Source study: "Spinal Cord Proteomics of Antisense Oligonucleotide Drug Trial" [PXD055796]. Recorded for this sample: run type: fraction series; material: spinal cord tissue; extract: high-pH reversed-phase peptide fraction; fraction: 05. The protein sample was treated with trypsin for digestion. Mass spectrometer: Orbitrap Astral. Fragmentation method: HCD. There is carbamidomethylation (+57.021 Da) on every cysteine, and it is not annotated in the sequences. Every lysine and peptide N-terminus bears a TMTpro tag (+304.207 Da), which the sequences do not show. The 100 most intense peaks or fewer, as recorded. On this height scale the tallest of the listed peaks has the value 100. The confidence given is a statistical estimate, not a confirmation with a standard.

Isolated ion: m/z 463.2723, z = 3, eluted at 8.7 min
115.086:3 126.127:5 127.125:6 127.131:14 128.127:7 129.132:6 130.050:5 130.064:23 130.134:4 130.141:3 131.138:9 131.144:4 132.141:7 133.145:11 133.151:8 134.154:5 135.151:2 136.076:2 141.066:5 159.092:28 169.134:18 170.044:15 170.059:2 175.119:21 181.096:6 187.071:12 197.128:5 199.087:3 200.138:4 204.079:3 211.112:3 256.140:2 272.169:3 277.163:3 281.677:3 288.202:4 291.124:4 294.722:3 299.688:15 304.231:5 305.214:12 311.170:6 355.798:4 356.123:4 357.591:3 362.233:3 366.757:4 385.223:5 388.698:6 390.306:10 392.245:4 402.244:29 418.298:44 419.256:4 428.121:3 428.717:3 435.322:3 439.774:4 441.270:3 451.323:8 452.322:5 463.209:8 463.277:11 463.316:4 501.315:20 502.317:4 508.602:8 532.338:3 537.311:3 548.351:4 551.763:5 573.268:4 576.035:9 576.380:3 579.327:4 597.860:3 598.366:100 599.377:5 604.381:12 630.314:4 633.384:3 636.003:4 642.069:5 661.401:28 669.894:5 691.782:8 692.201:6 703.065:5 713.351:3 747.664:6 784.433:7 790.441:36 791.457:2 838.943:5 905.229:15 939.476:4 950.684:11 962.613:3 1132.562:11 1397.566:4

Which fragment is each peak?
y1 +R at 175.119 | y2 +L at 288.202 | y3 +N at 402.244 | y4 +V at 501.315 | y5 +P at 598.366 | y5²⁺ at 299.688 | y7 +GE at 784.433 | b1 +L at 418.298 | b2 +W at 604.381 | b3 +G at 661.401 | b4 +E at 790.441 | y3-NH3 at 385.223 | a1 at 390.306 | a2 at 576.380 | int. PV-CO at 169.134 | int. GE at 187.071 | int. PV at 197.128 | int. PVN at 311.170 | imm W at 159.092 | tag ion at 305.214 | tag reporter at 126.127 | tag reporter at 127.125 | tag reporter at 127.131 | tag reporter at 128.127 | tag reporter at 129.132 | tag reporter at 130.134 | tag reporter at 130.141 | tag reporter at 131.138 | tag reporter at 131.144 | tag reporter at 132.141 | tag reporter at 133.145 | tag reporter at 133.151 | tag reporter at 134.154 | tag reporter at 135.151 | y4+i at 502.317

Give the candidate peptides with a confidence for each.
LWGEPVNLR - high

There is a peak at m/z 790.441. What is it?
m/z 790.441 is identified as b4, representing the first 4 residues (LWGE), charge 1+.

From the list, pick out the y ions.
y1, y2, y3, y4, y5 and y7.

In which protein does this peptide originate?
Ubiquitin carboxyl-terminal hydrolase 9X (USP9X, Q93008), residues 1673 to 1681; number of other genes with the same peptide: 1.